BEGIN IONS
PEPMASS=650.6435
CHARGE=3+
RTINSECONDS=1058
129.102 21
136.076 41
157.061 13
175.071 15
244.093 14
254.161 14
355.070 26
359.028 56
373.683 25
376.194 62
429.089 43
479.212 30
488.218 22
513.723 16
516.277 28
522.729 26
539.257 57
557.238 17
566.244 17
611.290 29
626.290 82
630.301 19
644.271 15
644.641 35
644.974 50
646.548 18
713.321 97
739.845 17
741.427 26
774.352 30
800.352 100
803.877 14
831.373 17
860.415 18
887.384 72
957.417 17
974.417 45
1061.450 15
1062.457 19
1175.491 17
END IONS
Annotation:
m/z 516.277: y5
m/z 741.427: y7
m/z 739.845: y13 2+
m/z 803.877: y14 2+
m/z 860.415: y15 2+
m/z 129.102: y1-H2O
m/z 630.301: y11-H2O 2+
m/z 644.641: p-H2O 3+
m/z 644.974: p-NH3 3+
Peptide candidates:
  ETLQNSEQEQPKPNTGK and a sodium ion in place of a proton (+21.982 Da), position not fixed by the fragments (40%)

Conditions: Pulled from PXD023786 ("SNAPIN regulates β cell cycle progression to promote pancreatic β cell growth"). Sample source (organism): Mus musculus. Conditions of this sample: strain: Min6; material: pancreatic beta cell line cells; treatment: anti-Flag pull-down; extract: Flag immunoprecipitation eluate. The sample was digested using trypsin. Peptides were fragmented with HCD and the spectra were recorded on Orbitrap Fusion Lumos.